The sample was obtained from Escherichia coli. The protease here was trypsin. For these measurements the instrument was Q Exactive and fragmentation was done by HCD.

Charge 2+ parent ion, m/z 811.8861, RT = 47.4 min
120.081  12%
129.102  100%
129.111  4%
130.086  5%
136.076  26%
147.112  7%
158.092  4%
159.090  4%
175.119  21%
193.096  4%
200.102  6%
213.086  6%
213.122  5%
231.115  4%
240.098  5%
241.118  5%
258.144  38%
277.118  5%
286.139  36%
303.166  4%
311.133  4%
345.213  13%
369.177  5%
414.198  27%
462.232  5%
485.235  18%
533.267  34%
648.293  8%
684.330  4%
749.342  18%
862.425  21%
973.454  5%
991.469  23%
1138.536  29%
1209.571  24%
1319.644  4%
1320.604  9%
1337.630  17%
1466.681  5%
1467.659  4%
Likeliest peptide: [Carbamidomethyl]-VEQAFELTDASAER (80%); something unlisted (20%)
Precursor neutral mass: 1621.758 Da
Marked peaks: 120.08 (imm. F) | 129.10 (a1) | 158.09 (y1-NH3) | 175.12 (y1) | 200.10 (internal QA) | 258.14 (a2) | 277.12 (internal FE) | 286.14 (b2) | 414.20 (b3) | 462.23 (y4) | 485.24 (b4) | 533.27 (y5) | 648.29 (y6) | 749.34 (y7) | 862.43 (y8) | 973.45 (y9-H2O) | 991.47 (y9) | 1138.54 (y10) | 1209.57 (y11) | 1320.60 (y12-NH3) | 1337.63 (y12) | 1466.68 (y13)